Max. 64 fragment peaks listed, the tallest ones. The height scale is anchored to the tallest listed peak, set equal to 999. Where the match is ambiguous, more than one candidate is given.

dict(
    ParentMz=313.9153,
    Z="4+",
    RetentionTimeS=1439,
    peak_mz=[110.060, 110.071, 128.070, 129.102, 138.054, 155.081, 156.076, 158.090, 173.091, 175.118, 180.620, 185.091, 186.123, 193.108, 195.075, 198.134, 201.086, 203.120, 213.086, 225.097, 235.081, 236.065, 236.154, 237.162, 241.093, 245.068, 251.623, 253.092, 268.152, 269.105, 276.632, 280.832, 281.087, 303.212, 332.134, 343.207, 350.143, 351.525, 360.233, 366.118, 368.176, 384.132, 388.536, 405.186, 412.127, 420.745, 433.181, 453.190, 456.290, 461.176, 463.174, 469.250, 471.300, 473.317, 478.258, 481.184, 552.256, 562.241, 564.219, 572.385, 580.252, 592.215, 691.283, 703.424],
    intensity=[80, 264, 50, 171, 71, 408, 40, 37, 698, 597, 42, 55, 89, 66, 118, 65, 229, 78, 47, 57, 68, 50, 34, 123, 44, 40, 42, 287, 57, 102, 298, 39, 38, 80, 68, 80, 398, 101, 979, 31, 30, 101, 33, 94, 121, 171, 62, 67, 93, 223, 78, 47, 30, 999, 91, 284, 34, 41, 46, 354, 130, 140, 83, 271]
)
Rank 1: AEPDHMVLGKR (0.99)
Chemical formula: C53H89N17O16S; Monoisotopic mass: 1251.6394 Da; Explained intensity: 71%; Backbone bonds with an ion: 9 of 10; Protein match: Isoleucine--tRNA ligase, cytoplasmic (IARS1, P41252); Order not fixed by the main ion series: A1-E2
Interpreted peaks: 473.317 is y4 | 360.233 is y3 | 173.091 is a2 | 175.118 is y1 | 350.143 is internal PDH | 572.385 is y5 | 253.092 is internal DH | 481.184 is internal PDHM | 703.424 is y6 | 110.071 is imm H | 201.086 is b2 | 420.745 is y7++ | 580.252 is internal PDHMV | 237.162 is y4++ | 269.105 is internal HM | 384.132 is internal DHM | 351.525 is y9+++ | 456.290 is y4-NH3 | 478.258 is y8++ | 186.123 is internal GK | 343.207 is y3-NH3 | 303.212 is y2 | 332.134 is b6-H2O++ | 225.097 is internal DH-CO | 185.091 is internal PD-CO | 469.250 is y8-H2O++ | 213.086 is internal PD | 180.620 is y3++ | 280.832 is y7+++ | 158.090 is y1-NH3 | 368.176 is internal HMV

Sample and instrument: This sample is of Homo sapiens origin. The proteins were cleaved with trypsin. The experiment used HCD for fragmentation.